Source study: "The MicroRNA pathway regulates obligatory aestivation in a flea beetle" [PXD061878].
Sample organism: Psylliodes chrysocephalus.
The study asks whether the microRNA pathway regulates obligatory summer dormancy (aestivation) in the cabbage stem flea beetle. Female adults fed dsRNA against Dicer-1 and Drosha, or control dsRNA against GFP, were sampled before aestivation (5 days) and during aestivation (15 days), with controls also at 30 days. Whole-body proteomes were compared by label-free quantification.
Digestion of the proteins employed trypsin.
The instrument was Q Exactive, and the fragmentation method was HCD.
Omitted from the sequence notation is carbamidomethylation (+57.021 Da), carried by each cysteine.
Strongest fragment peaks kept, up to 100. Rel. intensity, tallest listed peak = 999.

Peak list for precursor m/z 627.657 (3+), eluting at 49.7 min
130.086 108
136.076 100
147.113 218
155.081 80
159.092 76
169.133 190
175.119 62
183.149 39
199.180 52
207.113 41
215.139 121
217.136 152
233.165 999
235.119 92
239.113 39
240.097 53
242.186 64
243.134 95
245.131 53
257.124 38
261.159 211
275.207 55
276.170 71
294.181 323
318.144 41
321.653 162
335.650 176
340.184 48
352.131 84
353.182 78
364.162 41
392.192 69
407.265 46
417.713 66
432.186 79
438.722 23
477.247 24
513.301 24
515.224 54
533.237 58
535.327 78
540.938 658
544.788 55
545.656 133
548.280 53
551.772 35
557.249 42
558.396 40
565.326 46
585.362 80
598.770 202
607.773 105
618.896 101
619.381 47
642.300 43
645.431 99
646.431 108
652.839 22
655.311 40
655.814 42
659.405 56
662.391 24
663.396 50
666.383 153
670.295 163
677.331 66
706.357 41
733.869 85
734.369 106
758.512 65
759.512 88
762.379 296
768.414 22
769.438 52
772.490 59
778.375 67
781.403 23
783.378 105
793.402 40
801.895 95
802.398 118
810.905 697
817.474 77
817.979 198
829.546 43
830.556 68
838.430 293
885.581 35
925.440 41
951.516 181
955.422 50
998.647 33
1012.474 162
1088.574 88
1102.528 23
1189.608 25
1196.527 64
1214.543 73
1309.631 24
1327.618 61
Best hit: FLPGYNTHLGDTGTIFK (0.99)
Mods: none | Calculated mass: 1879.9468 Da | Intensity explained: 53% | Protein's organism: Psylliodes chrysocephalus
Interpreted peaks: [(130.086, "y1-NH3"), (136.076, "imm Y"), (147.113, "y1"), (155.081, "internal PG"), (215.139, "internal TI"), (233.165, "a2"), (239.113, "internal TH"), (261.159, "b2"), (276.170, "y2-H2O"), (294.181, "y2"), (318.144, "internal PGY"), (407.265, "y3"), (432.186, "internal PGYN"), (533.237, "internal PGYNT"), (540.938, "y15^3"), (544.788, "y10^2"), (666.383, "y6"), (670.295, "internal PGYNTH"), (733.869, "y13^2"), (734.369, "y13^2 isotope"), (762.379, "y14^2"), (781.403, "y7"), (801.895, "y15-H2O^2"), (802.398, "y15-NH3^2"), (810.905, "y15^2"), (838.430, "y8"), (951.516, "y9"), (1088.574, "y10"), (1189.608, "y11")]